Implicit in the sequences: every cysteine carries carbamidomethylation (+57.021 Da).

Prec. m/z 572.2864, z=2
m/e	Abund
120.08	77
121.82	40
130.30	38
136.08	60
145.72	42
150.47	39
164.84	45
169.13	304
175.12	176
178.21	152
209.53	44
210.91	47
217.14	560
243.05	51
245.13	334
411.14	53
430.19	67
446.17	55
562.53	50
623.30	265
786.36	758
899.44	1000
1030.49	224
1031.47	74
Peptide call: IMIYWFDR
Confidence: 99%
Calculated mass: 1142.5583 Da | Explained intensity: 76% | Backbone bonds with an ion: 5 of 7 | Protein match: Motile sperm domain-containing protein 2-like (LOC113508904, A0A7E5X5J5) | Order taken from the database: W5-D7
Interpreted peaks:
| m/z | ion |
|---|---|
| 120.08 | imm(F) |
| 136.08 | imm(Y) |
| 175.12 | y_1 |
| 217.14 | a_2 |
| 245.13 | b_2 |
| 623.30 | y_4 |
| 786.36 | y_5 |
| 899.44 | y_6 |
| 1030.49 | y_7 |

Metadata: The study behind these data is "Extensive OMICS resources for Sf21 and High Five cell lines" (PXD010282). The study covers Spodoptera frugiperda and Trichoplusia ni. Conditions of this sample: strain: High Five; material: cells; extract: tryptic peptides, high pH reversed-phase prefractionated; method: MaxQuant Andromeda peak list, HCD FTMS. Digestion protease: trypsin. Peaks come from MaxQuant's processed lists, in which most multiply charged fragments are given as 1+.